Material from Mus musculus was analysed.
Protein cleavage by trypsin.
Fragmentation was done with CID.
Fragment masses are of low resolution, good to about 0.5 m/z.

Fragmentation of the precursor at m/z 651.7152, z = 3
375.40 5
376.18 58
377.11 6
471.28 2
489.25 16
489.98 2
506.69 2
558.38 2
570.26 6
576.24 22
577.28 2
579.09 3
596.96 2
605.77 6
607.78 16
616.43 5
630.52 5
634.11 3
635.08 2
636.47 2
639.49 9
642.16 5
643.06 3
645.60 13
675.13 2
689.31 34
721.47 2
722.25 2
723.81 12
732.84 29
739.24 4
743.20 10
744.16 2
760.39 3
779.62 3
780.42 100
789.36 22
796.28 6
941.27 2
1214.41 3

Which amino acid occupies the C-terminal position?
K (lysine).

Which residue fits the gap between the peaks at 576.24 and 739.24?
Gap 163.00: tyrosine (Y), residue mass 163.06.

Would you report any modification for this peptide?
Yes, specifically a TMT 6/10/11-plex tag on the N-terminus and a TMT 6/10/11-plex tag on K14.

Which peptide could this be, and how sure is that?
(tmt)-LLSVTPTSEGYSIK(tmt) (0.99)

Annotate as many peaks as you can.
y1 (376.18); y2 (489.25); y3 (576.24); y4 (739.24); y5 (796.28); y9^2+ (605.77); b4 (642.16); b5 (743.20); b9^2+ (579.09); b10 (1214.41); b10^2+ (607.78); b11^2+ (689.31); b12^2+ (732.84); b13^2+ (789.36); b9-H2O^2+ (570.26); b12-H2O^2+ (723.81); b13-H2O^2+ (780.42); p-H2O^3+ (645.60); y1 isotope (377.11); y3 isotope (577.28); b5 isotope (744.16)

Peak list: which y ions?
y1, y2, y3, y4, y5 and y9.

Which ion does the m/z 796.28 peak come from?
m/z 796.28 = y5; the last 5 residues (GYSIK), charge 1+.